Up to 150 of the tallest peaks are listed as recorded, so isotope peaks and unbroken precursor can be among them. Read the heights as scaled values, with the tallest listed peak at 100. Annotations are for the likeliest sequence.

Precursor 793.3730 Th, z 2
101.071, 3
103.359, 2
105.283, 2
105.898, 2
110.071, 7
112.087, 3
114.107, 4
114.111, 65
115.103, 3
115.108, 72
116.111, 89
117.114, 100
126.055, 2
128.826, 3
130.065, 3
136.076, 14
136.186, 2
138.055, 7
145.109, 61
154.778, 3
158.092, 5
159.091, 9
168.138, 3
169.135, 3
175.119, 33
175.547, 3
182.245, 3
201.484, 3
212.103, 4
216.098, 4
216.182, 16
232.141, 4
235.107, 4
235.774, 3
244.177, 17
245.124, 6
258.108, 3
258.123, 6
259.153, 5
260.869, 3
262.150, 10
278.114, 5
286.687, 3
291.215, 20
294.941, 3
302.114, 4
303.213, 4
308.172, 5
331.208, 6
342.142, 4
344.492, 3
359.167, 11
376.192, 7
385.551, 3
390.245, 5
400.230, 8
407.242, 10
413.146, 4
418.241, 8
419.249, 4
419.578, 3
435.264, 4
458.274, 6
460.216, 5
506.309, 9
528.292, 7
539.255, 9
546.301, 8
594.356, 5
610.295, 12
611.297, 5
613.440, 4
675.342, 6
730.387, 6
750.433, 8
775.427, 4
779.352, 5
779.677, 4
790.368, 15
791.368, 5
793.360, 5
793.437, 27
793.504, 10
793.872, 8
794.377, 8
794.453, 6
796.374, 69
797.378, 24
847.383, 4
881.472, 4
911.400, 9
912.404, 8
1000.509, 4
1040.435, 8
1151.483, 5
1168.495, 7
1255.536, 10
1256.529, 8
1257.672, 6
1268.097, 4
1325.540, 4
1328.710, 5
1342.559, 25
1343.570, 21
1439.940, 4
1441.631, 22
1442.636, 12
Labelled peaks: y1 +R = 175.119, y2 +S = 262.150, y3 +N = 376.192, y4 +Y = 539.255, y5 +A = 610.295, y6 +W = 796.374, y7 +D = 911.400, y8 +E = 1040.435, y9 +Q = 1168.495, y10 +S = 1255.536, y11 +S = 1342.559, b1 +(itraq4)-V = 244.177, b2 +S = 331.208, b3 +S = 418.241, b4 +Q = 546.301, b5 +E = 675.342, b6 +D = 790.368, y1-NH3 = 158.092, y2-NH3 = 245.124, y3-NH3 = 359.167, y6-NH3 = 779.352, y9-NH3 = 1151.483, y11-NH3 = 1325.540, b3-H2O = 400.230, b4-H2O = 528.292, a1 = 216.182, a2 = 303.213, a3 = 390.245, internal-SQ = 216.098, internal-AY = 235.107, internal-QE = 258.108, internal-WA = 258.123, internal-YN = 278.114, internal-DW = 302.114, imm Q = 101.071, imm R-NH3 = 112.087, imm Y = 136.076, imm W = 159.091, tag ion = 145.109, reporter ion = 114.107, reporter ion = 114.111, reporter ion = 115.103, reporter ion = 115.108, reporter ion = 116.111, reporter ion = 117.114, y5 isotope = 611.297, b6 isotope = 791.368, y6 isotope = 797.378, y7 isotope = 912.404, y10 isotope = 1256.529, y11 isotope = 1343.570
Proposed sequence: (itraq4)-VSSQEDWAYNSR
Probability: 99%
Matched intensity: 73%; Protein match: Beta-mannosidase (Manba, Q8K2I4); Residues whose order the peaks leave open: none

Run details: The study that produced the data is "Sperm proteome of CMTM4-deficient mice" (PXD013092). The sample material stems from Mus musculus. Sample conditions: material: sperm; itraq mix: Cmtm4 knockout and wild type. Digestion was done with trypsin. Measured on Q Exactive.